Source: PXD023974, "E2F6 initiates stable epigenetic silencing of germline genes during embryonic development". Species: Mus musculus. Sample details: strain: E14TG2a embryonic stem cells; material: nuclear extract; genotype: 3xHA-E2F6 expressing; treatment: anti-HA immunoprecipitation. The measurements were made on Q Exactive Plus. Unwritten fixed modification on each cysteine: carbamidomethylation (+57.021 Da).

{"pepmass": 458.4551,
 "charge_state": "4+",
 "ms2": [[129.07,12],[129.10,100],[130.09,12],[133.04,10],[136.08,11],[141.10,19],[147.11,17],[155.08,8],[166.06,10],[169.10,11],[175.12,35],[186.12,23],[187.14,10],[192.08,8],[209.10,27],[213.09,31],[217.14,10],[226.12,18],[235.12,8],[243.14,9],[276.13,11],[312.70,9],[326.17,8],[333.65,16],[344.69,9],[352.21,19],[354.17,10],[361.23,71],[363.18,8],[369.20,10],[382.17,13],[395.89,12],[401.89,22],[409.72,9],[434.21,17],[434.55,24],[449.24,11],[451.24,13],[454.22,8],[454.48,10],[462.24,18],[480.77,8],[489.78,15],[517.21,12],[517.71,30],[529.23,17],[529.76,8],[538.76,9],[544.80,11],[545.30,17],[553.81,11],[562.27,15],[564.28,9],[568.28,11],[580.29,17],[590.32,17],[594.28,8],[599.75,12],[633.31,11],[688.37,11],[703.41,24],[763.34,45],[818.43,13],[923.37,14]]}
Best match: AHPGAQAFQCPHCGHR (very strong)
Modifications: only the fixed ones; Calculated mass: 1829.7951 Da; Mass error: -2.1 ppm; Intensity explained: 29%; Bonds covered: 11 of 15; From protein: Zinc finger protein 219 (Znf219, Q6IQX8); Position in protein: 82-97; Taxon: Mus musculus; Measured neutral mass: 1829.791 Da
Assignments:
133.04  C(cam) immonium
175.12  y1
209.10  b2
226.12  internal PGA
333.65  y5^2+
354.17  internal PGAQ
363.18  b4
369.20  y3
382.17  y6^2+
434.21  b5
517.71  y8-NH3^2+
529.23  y4
562.27  b6
599.75  y9^2+
633.31  b7
763.34  y6
923.37  y7